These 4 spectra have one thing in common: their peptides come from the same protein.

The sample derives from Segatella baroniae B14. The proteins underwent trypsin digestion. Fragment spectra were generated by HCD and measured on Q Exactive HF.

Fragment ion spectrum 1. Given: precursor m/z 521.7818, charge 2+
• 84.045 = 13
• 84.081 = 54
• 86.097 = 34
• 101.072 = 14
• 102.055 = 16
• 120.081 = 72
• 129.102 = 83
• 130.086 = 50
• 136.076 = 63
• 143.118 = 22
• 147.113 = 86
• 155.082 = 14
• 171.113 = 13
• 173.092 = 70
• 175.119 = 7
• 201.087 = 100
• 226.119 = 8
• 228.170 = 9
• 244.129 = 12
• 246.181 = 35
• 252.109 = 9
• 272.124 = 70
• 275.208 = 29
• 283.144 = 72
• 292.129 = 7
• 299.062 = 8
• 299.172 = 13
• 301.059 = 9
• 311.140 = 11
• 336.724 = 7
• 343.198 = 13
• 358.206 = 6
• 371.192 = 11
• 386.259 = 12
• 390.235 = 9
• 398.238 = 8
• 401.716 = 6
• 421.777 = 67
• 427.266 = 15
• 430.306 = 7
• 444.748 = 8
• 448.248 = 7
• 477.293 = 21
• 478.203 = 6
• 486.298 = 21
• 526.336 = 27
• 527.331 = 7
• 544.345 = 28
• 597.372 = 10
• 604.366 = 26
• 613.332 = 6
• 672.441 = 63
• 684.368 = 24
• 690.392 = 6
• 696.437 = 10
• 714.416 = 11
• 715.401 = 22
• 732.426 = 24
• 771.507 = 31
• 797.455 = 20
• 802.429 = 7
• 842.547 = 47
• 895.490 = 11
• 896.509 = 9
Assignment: FYQTIDKK - 99%
Ions assigned: Q-NH3 immonium at 84.05, K-NH3 immonium at 84.08, L/I immonium at 86.10, Q immonium at 101.07, F immonium at 120.08, y1-H2O at 129.10, y1-NH3 at 130.09, Y immonium at 136.08, y1 at 147.11, y2 at 275.21, a2 at 283.14, b2 at 311.14, int QTI at 343.20, y6-NH3++ at 358.21, y3 at 390.24, y7++ at 448.25, y5 at 604.37, y6-H2O at 714.42, y6-NH3 at 715.40, y6 at 732.43, y7 at 895.49
Likely interfering peptide: AEAVKNALVK (2+), giving b2 at 201.09, y2 at 246.18, b3 at 272.12, b4 at 371.19, y4 at 430.31, y5 at 544.35, b6 at 613.33, y6 at 672.44, b7 at 684.37, y7 at 771.51, b8 at 797.46, y8 at 842.55

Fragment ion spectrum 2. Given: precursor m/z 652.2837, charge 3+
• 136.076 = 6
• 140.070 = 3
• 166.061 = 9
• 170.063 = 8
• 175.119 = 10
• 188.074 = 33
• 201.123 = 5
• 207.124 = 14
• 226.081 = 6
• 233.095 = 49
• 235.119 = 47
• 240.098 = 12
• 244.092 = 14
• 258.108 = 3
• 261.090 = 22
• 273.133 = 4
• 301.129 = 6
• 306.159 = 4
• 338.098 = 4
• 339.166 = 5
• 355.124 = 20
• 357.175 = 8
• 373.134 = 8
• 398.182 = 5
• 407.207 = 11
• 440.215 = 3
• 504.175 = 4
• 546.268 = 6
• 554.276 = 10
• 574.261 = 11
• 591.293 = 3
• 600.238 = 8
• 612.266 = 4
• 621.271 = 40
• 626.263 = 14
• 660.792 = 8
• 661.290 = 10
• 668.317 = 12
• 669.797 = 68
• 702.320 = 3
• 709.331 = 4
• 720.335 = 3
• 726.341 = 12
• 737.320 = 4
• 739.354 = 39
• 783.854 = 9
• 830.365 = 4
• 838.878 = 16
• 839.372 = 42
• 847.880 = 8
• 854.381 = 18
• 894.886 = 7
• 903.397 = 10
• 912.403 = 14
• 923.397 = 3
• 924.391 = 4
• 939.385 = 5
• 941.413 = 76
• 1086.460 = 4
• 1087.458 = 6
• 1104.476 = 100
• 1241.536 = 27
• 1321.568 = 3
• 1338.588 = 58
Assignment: MEQDLPHYSDANFTMR - 99%
Ions assigned: Y immonium at 136.08, y1 at 175.12, int PH-CO at 207.12, a2 at 233.10, int PH at 235.12, int EQ-H2O at 240.10, int QD at 244.09, int EQ at 258.11, b2 at 261.09, int HY-CO at 273.13, int HY at 301.13, y2 at 306.16, int EQD-H2O at 355.12, int QDL at 357.18, int EQD at 373.13, int PHY at 398.18, y3 at 407.21, b4 at 504.18, y4 at 554.28, b5-NH3 at 600.24, y10-H2O++ at 612.27, y10++ at 621.27, y11-H2O++ at 660.79, y11-NH3++ at 661.29, y5 at 668.32, y11++ at 669.80, y12++ at 726.34, y6 at 739.35, y13++ at 783.85, y14-H2O++ at 838.88, y14-NH3++ at 839.37, y14++ at 847.88, y7 at 854.38, y15-H2O++ at 903.40, y15++ at 912.40, y8-H2O at 923.40, y8-NH3 at 924.39, y8 at 941.41, y9-H2O at 1086.46, y9-NH3 at 1087.46, y9 at 1104.48, y10 at 1241.54, y11-NH3 at 1321.57, y11 at 1338.59

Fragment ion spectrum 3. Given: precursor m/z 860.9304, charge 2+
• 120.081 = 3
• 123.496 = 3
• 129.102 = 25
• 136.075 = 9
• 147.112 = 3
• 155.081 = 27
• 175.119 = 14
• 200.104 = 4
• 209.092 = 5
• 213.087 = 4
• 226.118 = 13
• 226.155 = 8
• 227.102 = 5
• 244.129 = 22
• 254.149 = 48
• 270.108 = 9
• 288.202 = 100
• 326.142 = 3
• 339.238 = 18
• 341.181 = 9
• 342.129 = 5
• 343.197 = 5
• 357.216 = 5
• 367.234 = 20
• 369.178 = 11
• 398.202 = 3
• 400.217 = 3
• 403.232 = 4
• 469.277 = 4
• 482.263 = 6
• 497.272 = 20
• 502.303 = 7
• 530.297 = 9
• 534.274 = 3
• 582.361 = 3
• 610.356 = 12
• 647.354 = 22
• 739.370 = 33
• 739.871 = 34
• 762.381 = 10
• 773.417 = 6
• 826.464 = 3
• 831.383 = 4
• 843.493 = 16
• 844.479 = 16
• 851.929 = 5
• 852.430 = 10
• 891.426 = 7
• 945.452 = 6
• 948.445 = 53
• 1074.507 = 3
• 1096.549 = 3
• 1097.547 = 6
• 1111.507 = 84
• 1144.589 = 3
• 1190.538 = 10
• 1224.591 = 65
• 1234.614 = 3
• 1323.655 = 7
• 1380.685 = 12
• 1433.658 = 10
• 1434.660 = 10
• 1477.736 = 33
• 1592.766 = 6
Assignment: KDPGVIYGEDLMDIR - 99%
Ions assigned: Y immonium at 136.08, int PG at 155.08, y1 at 175.12, int DP at 213.09, b2-H2O at 226.12, b2-NH3 at 227.10, b2 at 244.13, int PGV at 254.15, int DPG at 270.11, y2 at 288.20, b3 at 341.18, int PGVI at 367.23, int DPGV at 369.18, b4 at 398.20, y3 at 403.23, a5 at 469.28, b5 at 497.27, int PGVIY at 530.30, y4 at 534.27, a6 at 582.36, b6 at 610.36, y5 at 647.35, y13++ at 739.37, y13++ isotope at 739.87, y6 at 762.38, b7 at 773.42, precursor-H2O++ at 851.93, precursor-H2O++ isotope at 852.43, y7 at 891.43, y8 at 948.45, b10 at 1074.51, y9 at 1111.51, y10 at 1224.59, y11 at 1323.66, y12 at 1380.69, b13 at 1433.66, b13 isotope at 1434.66, y13 at 1477.74, y14 at 1592.77

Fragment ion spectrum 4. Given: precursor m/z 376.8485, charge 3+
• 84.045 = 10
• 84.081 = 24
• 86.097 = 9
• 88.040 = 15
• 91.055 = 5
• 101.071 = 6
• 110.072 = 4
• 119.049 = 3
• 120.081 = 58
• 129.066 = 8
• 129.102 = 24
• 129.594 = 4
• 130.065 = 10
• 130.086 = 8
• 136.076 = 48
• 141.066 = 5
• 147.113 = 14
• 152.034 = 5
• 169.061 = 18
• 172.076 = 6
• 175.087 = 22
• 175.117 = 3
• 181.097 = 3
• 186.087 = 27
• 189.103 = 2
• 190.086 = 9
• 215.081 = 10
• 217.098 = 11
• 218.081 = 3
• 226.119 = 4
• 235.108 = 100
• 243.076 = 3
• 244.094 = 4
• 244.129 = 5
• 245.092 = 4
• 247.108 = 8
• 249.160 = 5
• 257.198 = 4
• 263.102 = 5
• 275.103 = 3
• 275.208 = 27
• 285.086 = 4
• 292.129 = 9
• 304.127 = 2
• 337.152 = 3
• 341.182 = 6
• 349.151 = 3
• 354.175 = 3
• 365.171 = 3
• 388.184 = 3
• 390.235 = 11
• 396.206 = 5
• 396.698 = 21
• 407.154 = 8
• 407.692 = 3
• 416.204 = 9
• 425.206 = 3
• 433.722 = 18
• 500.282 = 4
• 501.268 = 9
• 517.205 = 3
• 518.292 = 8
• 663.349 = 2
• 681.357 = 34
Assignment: DFGQYQDKK - 99%
Ions assigned: Q-NH3 immonium at 84.05, K-NH3 immonium at 84.08, a1 at 88.04, Q immonium at 101.07, F immonium at 120.08, y1-H2O at 129.10, y2-NH3++ at 129.59, y1-NH3 at 130.09, Y immonium at 136.08, y1 at 147.11, int GQ at 186.09, a2 at 235.11, int QD at 244.09, int DK at 244.13, b2-H2O at 245.09, y2-H2O at 257.20, b2 at 263.10, y2 at 275.21, a3 at 292.13, y5++ at 341.18, int GQY at 349.15, y3 at 390.24, y6-H2O++ at 396.21, y6-NH3++ at 396.70, int YQD at 407.15, y7-NH3++ at 425.21, y7++ at 433.72, y4-H2O at 500.28, y4-NH3 at 501.27, y4 at 518.29, y5-H2O at 663.35, y5 at 681.36

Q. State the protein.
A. Dipeptidyl-peptidase (PBR_0035, D8DXK2).

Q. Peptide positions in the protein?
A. FYQTIDKK (470-477), KDPGVIYGEDLMDIR (511-525), MEQDLPHYSDANFTMR (553-568), DFGQYQDKK (620-628).

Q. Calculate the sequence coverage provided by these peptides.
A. The sequence coverage is 48 of 711 residues, equal to 7%.